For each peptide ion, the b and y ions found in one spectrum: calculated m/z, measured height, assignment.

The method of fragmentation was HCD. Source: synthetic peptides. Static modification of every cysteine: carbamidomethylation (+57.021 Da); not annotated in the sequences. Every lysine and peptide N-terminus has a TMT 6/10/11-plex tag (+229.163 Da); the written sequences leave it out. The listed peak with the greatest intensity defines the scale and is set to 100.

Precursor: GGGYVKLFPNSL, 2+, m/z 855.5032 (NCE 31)
287.192; 2% = b1 | 333.177; 2% = y3 | 401.235; 2% = b3 | 430.230; 17% = y4 | 510.816; 14% = b6++
564.298; 5% = b4 | 567.358; 31% = b7++ | 577.298; 6% = y5 | 640.892; 100% = b8++ | 663.366; 6% = b5
689.418; 2% = b9++ | 746.440; 24% = b10++ | 789.956; 17% = b11++ | 1020.624; 7% = b6 | 1047.640; 5% = y7
1133.708; 12% = b7 | 1280.777; 17% = b8 | 1423.815; 2% = y11

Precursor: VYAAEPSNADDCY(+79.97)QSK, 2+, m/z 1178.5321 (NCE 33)
329.239; 45% = b1 | 376.276; 20% = y1 | 463.308; 13% = y2 | 492.302; 29% = b2 | 563.339; 30% = b3
591.366; 8% = y3 | 634.376; 36% = b4 | 763.419; 100% = b5 | 797.326; 11% = y11++ | 834.396; 5% = y4
860.472; 4% = b6 | 994.427; 21% = y5 | 1061.547; 7% = b8 | 1109.454; 18% = y6 | 1132.584; 6% = b9
1224.481; 6% = y7 | 1247.611; 12% = b10 | 1295.518; 6% = y8 | 1362.637; 7% = b11 | 1409.561; 3% = y9
1496.593; 5% = y10 | 1593.645; 37% = y11 | 1793.725; 4% = y13

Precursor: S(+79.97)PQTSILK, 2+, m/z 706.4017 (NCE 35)
376.276; 54% = y1 | 397.169; 100% = b1 | 489.360; 43% = y2 | 508.321; 5% = y7++ | 602.444; 18% = y3
622.280; 5% = b3 | 689.476; 29% = y4 | 790.524; 26% = y5 | 918.582; 6% = y6 | 1015.635; 81% = y7
1036.528; 3% = b7

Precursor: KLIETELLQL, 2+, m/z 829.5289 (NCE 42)
132.102; 4% = y1 | 260.160; 3% = y2 | 522.347; 33% = b5++ | 586.868; 100% = b6++ | 643.410; 19% = b7++
699.952; 2% = b8++ | 700.512; 8% = b2 | 813.596; 5% = b3 | 942.639; 7% = b4 | 1043.687; 4% = b5
1172.729; 12% = b6 | 1285.813; 3% = b7